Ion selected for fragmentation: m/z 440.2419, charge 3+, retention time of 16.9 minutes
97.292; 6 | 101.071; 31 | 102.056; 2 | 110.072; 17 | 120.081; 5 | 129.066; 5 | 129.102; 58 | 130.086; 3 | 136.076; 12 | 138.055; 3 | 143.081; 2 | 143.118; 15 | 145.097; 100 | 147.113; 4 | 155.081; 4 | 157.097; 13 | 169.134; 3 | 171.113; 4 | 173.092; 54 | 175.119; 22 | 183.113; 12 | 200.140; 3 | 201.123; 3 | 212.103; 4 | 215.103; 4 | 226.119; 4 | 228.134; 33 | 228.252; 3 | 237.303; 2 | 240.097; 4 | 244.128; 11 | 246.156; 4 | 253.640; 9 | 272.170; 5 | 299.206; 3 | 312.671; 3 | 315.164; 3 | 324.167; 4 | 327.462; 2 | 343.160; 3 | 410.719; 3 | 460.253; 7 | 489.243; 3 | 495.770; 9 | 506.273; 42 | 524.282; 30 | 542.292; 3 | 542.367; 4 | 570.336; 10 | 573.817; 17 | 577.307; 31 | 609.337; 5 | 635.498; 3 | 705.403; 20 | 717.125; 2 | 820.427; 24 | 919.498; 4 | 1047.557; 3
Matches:
1. TAVGAVDKAPYAR: 99%
Mods: none; Monoisotopic mass: 1317.7041 Da; Mass error: -0.2 ppm; Matched intensity: 83%; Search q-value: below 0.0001; Source protein: 23S rRNA Gm2251 methyltransferase (CCNA_01297, A0A0H3C674); Organism: Caulobacter vibrioides; Stretches of unproven order: P10-Y11
Explained peaks: internal GA-CO at 101.07 | internal GA at 129.07 | internal VG-CO at 129.10 | Y immonium at 136.08 | internal AV-CO at 143.12 | a2 at 145.10 | b2-H2O at 155.08 | internal VG at 157.10 | internal AV at 171.11 | b2 at 173.09 | y1 at 175.12 | internal KA at 200.14 | internal VD at 215.10 | internal AVG at 228.13 | internal DK at 244.13 | y2 at 246.16 | y4++ at 253.64 | internal DKA at 315.16 | internal GAVD at 343.16 | y7++ at 410.72 | y8++ at 460.25 | y4-NH3 at 489.24 | y9++ at 495.77 | y4 at 506.27 | y10++ at 524.28 | y11++ at 573.82 | y5 at 577.31 | y12++ at 609.34 | y6 at 705.40 | y7 at 820.43 | y8 at 919.50 | y10 at 1047.56

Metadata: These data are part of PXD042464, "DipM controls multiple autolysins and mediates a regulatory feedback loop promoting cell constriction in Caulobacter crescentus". The sample comes from Caulobacter vibrioides. The sample: strain: NA1000 derivative; material: cells; extract: anti-FLAG co-immunoprecipitation after formaldehyde crosslinking. The peptides come from proteins digested with trypsin. Spectra were acquired by HCD fragmentation; the instrument was Q Exactive Plus.